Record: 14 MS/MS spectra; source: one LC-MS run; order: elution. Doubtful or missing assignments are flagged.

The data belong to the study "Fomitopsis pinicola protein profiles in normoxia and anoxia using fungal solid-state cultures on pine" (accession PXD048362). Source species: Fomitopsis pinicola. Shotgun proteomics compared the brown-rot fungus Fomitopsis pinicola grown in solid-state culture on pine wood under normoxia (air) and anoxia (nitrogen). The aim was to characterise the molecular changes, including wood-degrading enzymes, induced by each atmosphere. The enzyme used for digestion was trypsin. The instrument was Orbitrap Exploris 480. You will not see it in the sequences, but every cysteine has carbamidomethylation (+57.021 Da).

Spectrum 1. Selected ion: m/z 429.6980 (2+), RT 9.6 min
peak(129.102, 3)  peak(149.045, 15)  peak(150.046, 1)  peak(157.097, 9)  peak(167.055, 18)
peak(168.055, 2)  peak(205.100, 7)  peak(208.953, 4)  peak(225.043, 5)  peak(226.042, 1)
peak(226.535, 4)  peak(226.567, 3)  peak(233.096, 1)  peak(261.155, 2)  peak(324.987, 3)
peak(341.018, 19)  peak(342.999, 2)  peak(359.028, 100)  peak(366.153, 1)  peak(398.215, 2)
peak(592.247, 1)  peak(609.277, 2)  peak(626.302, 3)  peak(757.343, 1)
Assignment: TMNNHNK (prob. 0.90)
Precursor mass error: +0.1 ppm
Observed mass: 857.381 Da
Annotated peaks: 261.155 = y2, 398.215 = y3, 626.302 = y5, 757.343 = y6, 233.096 = b2, 129.102 = y1-H2O, 609.277 = y5-NH3, 205.100 = a2

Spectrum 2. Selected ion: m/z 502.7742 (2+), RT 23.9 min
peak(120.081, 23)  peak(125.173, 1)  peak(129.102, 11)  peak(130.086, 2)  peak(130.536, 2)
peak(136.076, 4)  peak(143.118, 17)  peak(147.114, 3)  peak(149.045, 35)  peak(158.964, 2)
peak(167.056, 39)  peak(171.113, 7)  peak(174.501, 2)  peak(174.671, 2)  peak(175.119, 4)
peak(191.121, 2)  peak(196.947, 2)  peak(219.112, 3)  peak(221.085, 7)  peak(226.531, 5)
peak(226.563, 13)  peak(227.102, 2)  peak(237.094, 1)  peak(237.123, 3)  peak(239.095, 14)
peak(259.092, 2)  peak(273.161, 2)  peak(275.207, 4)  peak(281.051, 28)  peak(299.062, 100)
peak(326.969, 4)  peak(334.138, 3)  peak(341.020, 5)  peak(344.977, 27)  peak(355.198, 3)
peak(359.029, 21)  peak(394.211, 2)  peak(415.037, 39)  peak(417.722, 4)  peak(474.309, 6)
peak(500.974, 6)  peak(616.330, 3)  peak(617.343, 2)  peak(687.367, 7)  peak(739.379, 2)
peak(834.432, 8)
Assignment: GLFADPEKK (prob. 0.99)
Precursor mass error: +0.0 ppm
Protein: TauD/TfdA-like domain-containing protein (FOMPIDRAFT_1059637, S8FU14)
Location: 73-81
Observed mass: 1003.534 Da
Annotated peaks: 147.114 = y1, 275.207 = y2, 616.330 = y5, 687.367 = y6, 834.432 = y7, 417.722 = y7++, 171.113 = b2, 129.102 = y1-H2O, 130.086 = y1-NH3, 143.118 = a2, 120.081 = immonium F

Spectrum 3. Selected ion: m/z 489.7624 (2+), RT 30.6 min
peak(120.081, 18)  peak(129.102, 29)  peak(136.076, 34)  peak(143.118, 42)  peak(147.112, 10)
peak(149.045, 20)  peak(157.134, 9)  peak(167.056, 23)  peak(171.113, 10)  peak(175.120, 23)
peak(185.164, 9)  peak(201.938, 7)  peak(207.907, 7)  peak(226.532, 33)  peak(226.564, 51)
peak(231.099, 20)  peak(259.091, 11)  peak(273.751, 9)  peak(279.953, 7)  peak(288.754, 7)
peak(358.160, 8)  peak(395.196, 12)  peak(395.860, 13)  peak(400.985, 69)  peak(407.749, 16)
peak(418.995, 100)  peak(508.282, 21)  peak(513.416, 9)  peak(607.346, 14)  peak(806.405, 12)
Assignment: EELVIM[Oxidation]TK (prob. 0.90)
Precursor mass error: -0.1 ppm
Observed mass: 977.510 Da
Annotated peaks: 147.112 = y1, 395.196 = y3, 508.282 = y4, 607.346 = y5, 259.091 = b2, 129.102 = y1-H2O, 231.099 = a2

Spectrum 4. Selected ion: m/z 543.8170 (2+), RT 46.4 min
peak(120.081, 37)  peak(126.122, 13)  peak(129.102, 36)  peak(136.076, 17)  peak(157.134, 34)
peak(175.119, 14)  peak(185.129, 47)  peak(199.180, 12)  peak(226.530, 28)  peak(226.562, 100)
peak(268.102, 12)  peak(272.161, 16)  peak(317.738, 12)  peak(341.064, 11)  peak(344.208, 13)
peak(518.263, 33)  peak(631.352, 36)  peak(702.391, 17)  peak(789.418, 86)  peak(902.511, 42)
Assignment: LALSALNSAAR (prob. 0.99)
Precursor mass error: +0.1 ppm
Observed mass: 1085.619 Da
Annotated peaks: 175.119 = y1, 518.263 = y5, 631.352 = y6, 702.391 = y7, 789.418 = y8, 902.511 = y9, 185.129 = b2, 157.134 = a2, 272.161 = internal ALS

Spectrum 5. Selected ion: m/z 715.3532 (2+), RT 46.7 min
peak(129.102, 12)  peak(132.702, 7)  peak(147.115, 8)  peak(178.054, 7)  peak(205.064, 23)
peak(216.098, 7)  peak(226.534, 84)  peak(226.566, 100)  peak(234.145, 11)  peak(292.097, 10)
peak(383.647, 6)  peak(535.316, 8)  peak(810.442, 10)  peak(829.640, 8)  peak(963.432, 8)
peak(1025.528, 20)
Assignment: M[Oxidation]GSLSQFQSTLSK (prob. 0.99)
Precursor mass error: -0.0 ppm
Observed mass: 1428.692 Da
Annotated peaks: 147.115 = y1, 234.145 = y2, 810.442 = y7, 1025.528 = y9, 205.064 = b2, 292.097 = b3, 129.102 = y1-H2O

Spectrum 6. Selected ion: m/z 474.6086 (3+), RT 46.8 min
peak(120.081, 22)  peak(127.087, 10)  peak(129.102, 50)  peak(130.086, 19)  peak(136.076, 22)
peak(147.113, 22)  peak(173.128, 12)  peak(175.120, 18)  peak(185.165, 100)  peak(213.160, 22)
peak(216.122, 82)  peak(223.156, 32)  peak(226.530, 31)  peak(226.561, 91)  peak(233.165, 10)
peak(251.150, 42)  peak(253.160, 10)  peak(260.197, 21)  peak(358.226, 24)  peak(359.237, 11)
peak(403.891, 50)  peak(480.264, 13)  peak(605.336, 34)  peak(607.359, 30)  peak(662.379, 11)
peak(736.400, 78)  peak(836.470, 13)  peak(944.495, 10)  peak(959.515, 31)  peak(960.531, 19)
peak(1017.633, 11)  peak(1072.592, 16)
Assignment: VLHIDELRELGK (prob. 0.90)
Precursor mass error: +0.1 ppm
Protein: AMP-dependent synthetase/ligase domain-containing protein (FOMPIDRAFT_1025485, S8DUH5)
Location: 175-186
Observed mass: 1420.804 Da
Annotated peaks: 147.113 = y1, 358.226 = y6++, 959.515 = y8, 480.264 = y8++, 1072.592 = y9, 605.336 = y10++, 403.891 = y10+++, 213.160 = b2, 129.102 = y1-H2O, 130.086 = y1-NH3, 185.165 = a2

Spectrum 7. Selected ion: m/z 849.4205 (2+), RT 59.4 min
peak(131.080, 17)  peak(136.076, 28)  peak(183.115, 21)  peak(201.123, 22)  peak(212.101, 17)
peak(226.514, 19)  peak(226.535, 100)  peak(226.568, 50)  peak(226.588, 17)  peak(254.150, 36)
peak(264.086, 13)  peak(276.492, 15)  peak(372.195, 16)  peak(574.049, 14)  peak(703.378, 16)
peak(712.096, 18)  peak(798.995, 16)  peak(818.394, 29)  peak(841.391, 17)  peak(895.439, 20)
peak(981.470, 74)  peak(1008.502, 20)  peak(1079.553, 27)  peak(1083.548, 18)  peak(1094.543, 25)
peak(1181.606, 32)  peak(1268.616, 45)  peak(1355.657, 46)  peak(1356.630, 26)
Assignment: LSAASSSLYDLEANTR (prob. 0.90)
Precursor mass error: -0.2 ppm
Protein: Transketolase-like pyrimidine-binding domain-containing protein (FOMPIDRAFT_1029469, S8EC30)
Location: 808-823
Observed mass: 1696.826 Da
Annotated peaks: 703.378 = y6, 818.394 = y7, 981.470 = y8, 1094.543 = y9, 1268.616 = y11, 1355.657 = y12, 201.123 = b2, 372.195 = y3-H2O, 183.115 = b2-H2O, 254.150 = b3-H2O, 136.076 = immonium Y

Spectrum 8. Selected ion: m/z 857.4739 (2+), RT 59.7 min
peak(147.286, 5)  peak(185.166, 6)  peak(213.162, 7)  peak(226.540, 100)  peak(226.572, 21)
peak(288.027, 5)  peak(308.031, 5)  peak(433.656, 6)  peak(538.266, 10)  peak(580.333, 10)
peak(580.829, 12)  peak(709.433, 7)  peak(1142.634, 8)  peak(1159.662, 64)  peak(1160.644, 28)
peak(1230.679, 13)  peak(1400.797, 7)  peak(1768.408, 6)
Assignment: NAQGLAPPAANPPNLLR (prob. 0.90)
Precursor mass error: +0.6 ppm
Protein: glutamine--fructose-6-phosphate transaminase (isomerizing) (FOMPIDRAFT_1025697, S8F1D6)
Location: 234-250
Observed mass: 1712.933 Da
Annotated peaks: 709.433 = y6, 1159.662 = y11, 580.333 = y11++, 1230.679 = y12, 1400.797 = y14, 1142.634 = y11-NH3, 538.266 = b6-NH3, 580.829 = y11++ isotope

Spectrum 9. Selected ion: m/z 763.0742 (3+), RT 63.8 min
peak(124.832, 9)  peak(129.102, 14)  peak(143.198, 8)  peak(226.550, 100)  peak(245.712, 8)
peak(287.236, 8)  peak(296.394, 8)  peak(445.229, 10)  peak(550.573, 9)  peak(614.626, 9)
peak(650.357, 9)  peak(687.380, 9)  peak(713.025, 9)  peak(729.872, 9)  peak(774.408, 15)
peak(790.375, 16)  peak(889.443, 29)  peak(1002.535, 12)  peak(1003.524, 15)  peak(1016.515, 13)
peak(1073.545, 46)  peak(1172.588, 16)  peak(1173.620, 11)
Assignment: SFSKGDPAVLIVGGGQSGLEAAAR (prob. 0.90)
Precursor mass error: +1.7 ppm
Protein: FAD/NAD-binding domain-containing protein (FOMPIDRAFT_129535, S8DSZ9)
Location: 195-218
Observed mass: 2286.201 Da
Annotated peaks: 687.380 = y7, 774.408 = y8, 1016.515 = y11, 1073.545 = y12, 1172.588 = y13, 790.375 = b8, 889.443 = b9, 445.229 = b9++, 1002.535 = b10

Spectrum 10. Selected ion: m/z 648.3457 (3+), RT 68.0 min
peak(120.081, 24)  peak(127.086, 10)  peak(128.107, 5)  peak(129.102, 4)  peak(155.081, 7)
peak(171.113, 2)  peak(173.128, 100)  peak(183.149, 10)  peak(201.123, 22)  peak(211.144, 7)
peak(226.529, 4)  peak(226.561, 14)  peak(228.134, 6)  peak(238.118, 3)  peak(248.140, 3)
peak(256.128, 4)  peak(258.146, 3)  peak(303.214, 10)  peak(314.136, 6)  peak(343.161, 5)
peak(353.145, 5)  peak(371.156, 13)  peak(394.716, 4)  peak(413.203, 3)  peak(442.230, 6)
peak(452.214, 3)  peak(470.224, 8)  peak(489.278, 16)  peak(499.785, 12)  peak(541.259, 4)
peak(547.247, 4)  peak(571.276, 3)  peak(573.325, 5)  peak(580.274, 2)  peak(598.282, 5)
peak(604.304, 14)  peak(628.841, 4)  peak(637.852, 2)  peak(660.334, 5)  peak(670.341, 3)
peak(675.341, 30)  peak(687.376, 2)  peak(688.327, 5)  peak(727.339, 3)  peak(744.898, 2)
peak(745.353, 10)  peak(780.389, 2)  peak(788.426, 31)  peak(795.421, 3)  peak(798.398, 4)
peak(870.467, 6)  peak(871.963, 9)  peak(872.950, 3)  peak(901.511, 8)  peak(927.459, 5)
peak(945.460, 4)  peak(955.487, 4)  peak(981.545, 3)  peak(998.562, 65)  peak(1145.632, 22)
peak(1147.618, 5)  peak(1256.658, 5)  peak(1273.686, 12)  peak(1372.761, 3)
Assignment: GEIALRLAESDLEQDRK (prob. 0.60)
Observed mass: 1942.015 Da
Annotated peaks: 303.214 = y2, 675.341 = y5, 788.426 = y6, 394.716 = y6++, 129.102 = y1-H2O, 870.467 = y15-NH3++

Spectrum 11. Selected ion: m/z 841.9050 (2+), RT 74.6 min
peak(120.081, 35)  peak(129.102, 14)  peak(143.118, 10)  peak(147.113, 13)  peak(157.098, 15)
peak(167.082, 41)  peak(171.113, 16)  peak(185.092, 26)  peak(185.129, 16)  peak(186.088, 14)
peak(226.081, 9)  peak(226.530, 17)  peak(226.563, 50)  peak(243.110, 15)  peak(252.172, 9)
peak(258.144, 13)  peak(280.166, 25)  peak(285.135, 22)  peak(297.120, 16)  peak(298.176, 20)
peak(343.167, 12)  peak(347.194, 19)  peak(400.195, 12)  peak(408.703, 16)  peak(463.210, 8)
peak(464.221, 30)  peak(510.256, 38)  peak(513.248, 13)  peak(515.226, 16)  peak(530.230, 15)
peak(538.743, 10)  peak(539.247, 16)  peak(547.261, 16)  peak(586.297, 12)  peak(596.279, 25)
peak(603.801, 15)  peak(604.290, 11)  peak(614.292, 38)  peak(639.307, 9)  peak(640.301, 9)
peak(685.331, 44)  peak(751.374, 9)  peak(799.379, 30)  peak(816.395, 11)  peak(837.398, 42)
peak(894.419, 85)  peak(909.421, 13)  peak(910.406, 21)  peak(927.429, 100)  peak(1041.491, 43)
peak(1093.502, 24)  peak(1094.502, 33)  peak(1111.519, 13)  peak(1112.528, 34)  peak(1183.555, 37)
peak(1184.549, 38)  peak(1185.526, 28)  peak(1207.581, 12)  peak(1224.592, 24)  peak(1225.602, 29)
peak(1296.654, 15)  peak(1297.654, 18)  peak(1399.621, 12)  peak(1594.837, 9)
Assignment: AVIDVDDGFAAAYEAR (prob. 0.90)
Precursor mass error: +0.4 ppm
Protein: General negative regulator of transcription subunit 1 (FOMPIDRAFT_1059574, S8EB64)
Location: 1275-1290
Observed mass: 1681.795 Da
Annotated peaks: 751.374 = y7, 1185.526 = y11, 1399.621 = y13, 171.113 = b2, 143.118 = a2, 120.081 = immonium F
Probable second peptide in the scan: HFETVANQPSLIAAFGPTEYAEK, charge 3, m/z 840.75; its peaks: 147.113 = y1, 285.135 = b2, 347.194 = y3, 510.256 = y4, 515.226 = b4, 614.292 = b5, 685.331 = b6, 799.379 = b7, 837.398 = y7, 894.419 = y8, 927.429 = b8, 1041.491 = y9, 1111.519 = b10, 1112.528 = y10, 1183.555 = y11, 1296.654 = y12

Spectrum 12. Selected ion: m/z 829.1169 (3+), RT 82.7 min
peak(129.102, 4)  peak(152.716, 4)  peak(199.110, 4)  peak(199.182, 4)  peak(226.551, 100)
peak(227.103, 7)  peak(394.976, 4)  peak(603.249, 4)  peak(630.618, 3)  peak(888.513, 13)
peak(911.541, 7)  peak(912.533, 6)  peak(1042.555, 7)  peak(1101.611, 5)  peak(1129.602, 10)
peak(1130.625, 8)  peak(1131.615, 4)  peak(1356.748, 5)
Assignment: VVIRDTGIGMSPEELTANLGTLAK (prob. 0.60)
Observed mass: 2484.329 Da
Annotated peaks: 888.513 = y9, 1130.625 = y11, 1356.748 = y13, 911.541 = b9, 1042.555 = b10, 1129.602 = b11, 129.102 = y1-H2O, 1101.611 = a11

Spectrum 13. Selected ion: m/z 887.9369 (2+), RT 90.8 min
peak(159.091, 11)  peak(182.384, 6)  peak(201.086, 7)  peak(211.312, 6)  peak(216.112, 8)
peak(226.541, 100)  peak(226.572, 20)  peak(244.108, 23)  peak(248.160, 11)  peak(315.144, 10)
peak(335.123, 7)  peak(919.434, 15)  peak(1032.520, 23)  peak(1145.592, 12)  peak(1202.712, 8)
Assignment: GWAEWLIEDQAEVTK (prob. 0.90)
Precursor mass error: +1.1 ppm
Protein: NADP-dependent oxidoreductase domain-containing protein (FOMPIDRAFT_1026259, S8DNT8)
Location: 34-48
Observed mass: 1773.859 Da
Annotated peaks: 248.160 = y2, 919.434 = y8, 1032.520 = y9, 1145.592 = y10, 244.108 = b2, 315.144 = b3, 216.112 = a2, 201.086 = internal AE, 159.091 = immonium W

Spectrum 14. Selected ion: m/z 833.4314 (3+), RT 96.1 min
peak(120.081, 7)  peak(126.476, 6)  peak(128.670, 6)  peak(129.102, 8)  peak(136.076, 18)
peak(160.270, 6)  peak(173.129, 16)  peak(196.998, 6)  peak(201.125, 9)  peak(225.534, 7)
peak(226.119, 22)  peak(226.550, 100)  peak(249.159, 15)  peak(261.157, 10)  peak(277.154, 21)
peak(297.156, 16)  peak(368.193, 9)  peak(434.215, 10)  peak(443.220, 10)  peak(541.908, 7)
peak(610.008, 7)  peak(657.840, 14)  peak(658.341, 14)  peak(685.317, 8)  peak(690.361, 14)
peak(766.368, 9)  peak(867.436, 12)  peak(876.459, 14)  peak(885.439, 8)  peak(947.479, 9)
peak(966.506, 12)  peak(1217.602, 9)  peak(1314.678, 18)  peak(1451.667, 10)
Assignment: SIPGTDLNSVTVPGAAAAWVDTVEK (prob. 0.90)
Precursor mass error: +0.9 ppm
Protein: Gamma-glutamyltranspeptidase (FOMPIDRAFT_98772, S8EFW9)
Location: 117-141
Observed mass: 2497.272 Da
Annotated peaks: 690.361 = y6, 876.459 = y7, 947.479 = y8, 1217.602 = y12, 1314.678 = y13, 657.840 = y13++, 201.125 = b2, 885.439 = b9, 129.102 = y1-H2O, 867.436 = b9-H2O, 966.506 = b10-H2O, 173.129 = a2, 226.119 = internal PGA, 297.156 = internal PGAA, 368.193 = internal PGAAA, 658.341 = y13++ isotope